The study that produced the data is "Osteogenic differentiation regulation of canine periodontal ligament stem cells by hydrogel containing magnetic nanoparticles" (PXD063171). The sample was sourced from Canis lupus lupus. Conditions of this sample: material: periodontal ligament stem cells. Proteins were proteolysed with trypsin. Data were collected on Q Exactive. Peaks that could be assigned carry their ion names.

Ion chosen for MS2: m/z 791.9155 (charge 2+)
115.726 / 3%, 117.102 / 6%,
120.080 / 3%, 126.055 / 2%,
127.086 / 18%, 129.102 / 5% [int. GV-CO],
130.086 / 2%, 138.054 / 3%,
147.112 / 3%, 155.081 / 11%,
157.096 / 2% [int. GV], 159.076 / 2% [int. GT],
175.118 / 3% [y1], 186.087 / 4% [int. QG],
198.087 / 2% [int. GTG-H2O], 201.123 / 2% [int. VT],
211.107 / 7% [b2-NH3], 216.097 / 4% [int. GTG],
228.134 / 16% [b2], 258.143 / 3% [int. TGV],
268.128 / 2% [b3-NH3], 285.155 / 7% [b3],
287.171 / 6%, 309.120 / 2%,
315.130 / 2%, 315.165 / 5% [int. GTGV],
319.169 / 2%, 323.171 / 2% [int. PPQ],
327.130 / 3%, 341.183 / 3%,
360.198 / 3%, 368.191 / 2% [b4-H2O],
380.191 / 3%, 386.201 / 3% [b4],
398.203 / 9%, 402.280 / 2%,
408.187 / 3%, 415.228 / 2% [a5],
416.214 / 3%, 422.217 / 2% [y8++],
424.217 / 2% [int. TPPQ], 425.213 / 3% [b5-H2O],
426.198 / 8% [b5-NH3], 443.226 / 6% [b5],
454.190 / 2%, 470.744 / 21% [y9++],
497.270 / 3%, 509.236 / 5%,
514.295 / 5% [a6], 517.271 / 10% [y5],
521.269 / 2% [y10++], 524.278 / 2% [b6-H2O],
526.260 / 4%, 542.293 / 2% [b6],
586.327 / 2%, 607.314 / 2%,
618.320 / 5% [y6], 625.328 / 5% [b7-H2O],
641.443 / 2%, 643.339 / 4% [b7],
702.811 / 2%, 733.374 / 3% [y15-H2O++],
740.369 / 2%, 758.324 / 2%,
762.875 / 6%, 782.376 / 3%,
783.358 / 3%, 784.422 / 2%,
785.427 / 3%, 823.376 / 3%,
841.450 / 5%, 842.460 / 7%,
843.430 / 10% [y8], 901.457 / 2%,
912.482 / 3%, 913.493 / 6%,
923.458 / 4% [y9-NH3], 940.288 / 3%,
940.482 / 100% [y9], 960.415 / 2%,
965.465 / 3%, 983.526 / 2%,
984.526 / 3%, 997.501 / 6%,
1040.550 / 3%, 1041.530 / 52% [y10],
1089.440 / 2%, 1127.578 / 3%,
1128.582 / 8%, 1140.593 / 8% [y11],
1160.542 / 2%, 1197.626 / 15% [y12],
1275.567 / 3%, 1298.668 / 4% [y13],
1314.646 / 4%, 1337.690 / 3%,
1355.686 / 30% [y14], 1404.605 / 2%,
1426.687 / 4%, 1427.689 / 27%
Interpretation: VQGTGVTPPQTPSGTR (99%)
Modifications: none | Elemental formula: C66H111N21O24 | Monoisotopic mass: 1581.8111 Da | Share of listed intensity explained: 61% | Bond coverage: 10 of 15 | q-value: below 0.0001 | Observed mass: 1581.816 Da | Order not shown by the fragments: V1-Q2, P9-Q10, P12-T15